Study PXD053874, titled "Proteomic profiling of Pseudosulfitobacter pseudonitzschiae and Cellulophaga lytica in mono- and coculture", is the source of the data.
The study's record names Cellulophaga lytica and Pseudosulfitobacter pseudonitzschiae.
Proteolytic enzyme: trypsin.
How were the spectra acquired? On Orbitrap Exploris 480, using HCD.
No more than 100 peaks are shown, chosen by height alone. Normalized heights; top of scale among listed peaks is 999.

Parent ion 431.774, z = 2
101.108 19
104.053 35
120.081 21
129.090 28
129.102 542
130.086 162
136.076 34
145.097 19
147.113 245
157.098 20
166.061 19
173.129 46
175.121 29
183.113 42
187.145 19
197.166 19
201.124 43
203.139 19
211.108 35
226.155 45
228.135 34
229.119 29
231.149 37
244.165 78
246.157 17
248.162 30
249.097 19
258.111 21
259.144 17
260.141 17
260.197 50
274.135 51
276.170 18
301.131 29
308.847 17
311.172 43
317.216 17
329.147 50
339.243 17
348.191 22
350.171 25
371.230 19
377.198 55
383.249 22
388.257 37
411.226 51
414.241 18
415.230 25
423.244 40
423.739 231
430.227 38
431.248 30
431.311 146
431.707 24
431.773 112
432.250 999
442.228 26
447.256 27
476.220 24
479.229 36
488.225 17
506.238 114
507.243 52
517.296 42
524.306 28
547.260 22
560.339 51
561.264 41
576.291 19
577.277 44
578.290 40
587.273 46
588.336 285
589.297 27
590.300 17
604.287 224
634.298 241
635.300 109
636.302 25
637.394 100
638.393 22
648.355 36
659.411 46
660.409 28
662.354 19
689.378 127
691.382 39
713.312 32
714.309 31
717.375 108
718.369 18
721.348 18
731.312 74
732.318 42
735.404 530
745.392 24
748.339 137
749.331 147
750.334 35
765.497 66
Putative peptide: PKIIYTK - probable, 90%
Elemental formula: C42H71N9O10 | Share of listed intensity explained: 21% | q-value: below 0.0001 | Protein's organism: Cellulophaga lytica | Precursor neutral mass: 861.533 Da
Fragment annotation: y1-18 129.102, y1 147.113, y1-17 130.086, parent(2+) 431.773, y5 637.394, y6 765.497, y3 411.226, b2 226.155, immonium Y 136.076, y2 248.162, y4 524.306, y6(2+) 383.249, y5 iso1 638.393, immonium K 101.108, b3 339.243
Apparently also in the isolation window: LNGAEMAR [z=2] - y1 175.121, b2 228.135, y2 246.157, y3 377.198, y4 506.238, y5 577.277, y6 634.298, y7 748.339